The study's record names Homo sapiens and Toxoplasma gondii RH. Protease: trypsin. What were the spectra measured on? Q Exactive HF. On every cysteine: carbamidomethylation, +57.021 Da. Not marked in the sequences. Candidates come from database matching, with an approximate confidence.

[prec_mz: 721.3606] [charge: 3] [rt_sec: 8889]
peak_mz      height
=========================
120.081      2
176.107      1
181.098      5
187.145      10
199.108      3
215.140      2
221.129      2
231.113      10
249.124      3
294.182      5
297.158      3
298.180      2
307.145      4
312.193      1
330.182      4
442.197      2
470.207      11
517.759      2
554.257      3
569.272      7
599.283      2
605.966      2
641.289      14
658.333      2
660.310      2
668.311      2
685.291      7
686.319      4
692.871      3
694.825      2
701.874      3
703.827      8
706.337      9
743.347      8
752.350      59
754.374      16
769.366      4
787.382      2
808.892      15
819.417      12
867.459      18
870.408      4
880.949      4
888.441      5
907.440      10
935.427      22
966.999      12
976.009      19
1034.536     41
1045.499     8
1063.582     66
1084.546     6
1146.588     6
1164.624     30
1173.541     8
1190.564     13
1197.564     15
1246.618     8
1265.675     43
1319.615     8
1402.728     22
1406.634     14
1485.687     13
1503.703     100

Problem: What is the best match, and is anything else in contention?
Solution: FTVPTLPSEQQDLHVYCK [99%]

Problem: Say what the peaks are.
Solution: 120.081 is imm. F; 181.098 is internal-PT-H2O; 187.145 is internal-TL-CO; 199.108 is internal-PT; 215.140 is internal-TL; 221.129 is a2; 231.113 is b2-H2O; 249.124 is b2; 294.182 is internal-PTL-H2O; 307.145 is y2; 312.193 is internal-PTL; 330.182 is b3-H2O; 442.197 is internal-PSEQ; 470.207 is y3; 569.272 is y4; 660.310 is y10²⁺; 694.825 is y11-H2O²⁺; 703.827 is y11²⁺; 706.337 is y5; 743.347 is y12-H2O²⁺; 752.350 is y12²⁺; 808.892 is y13²⁺; 819.417 is y6; 1173.541 is y9-NH3; 1190.564 is y9; 1319.615 is y10; 1406.634 is y11; 1485.687 is y12-H2O; 1503.703 is y12

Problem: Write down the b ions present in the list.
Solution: b2.